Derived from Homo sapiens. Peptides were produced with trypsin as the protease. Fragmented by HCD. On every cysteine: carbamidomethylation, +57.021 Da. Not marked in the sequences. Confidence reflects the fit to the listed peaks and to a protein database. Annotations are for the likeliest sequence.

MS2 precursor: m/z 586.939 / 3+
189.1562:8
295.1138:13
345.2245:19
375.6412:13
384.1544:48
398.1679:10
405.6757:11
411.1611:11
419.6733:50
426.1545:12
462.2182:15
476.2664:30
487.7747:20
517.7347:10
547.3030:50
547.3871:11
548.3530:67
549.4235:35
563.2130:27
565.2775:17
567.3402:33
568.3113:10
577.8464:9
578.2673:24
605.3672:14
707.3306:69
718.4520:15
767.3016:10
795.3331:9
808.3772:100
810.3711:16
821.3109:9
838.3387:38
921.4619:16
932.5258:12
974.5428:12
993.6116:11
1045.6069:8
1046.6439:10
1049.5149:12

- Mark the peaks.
  295.1138 [b2]; 345.2245 [y3]; 375.6412 [b6-NH3^2+]; 384.1544 [b6^2+]; 411.1611 [b7-NH3^2+]; 419.6733 [b7^2+]; 426.1545 [b3]; 476.2664 [y4]; 517.7347 [b9-H2O^2+]; 547.3030 [y5]; 563.2130 [b4]; 707.3306 [y6]; 767.3016 [b6]; 808.3772 [y7]; 821.3109 [b7-NH3]; 838.3387 [b7]; 921.4619 [y8]; 1049.5149 [y10]

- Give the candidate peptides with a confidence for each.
  [Carbamyl]-NHMHFGAITCAMGIR
P(correct): 99%

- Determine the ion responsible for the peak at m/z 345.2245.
  You are looking at y3 at m/z 345.2245, which corresponds to the last 3 residues (GIR), charge 1+.

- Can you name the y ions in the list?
  y3, y4, y5, y6, y7, y8 and y10.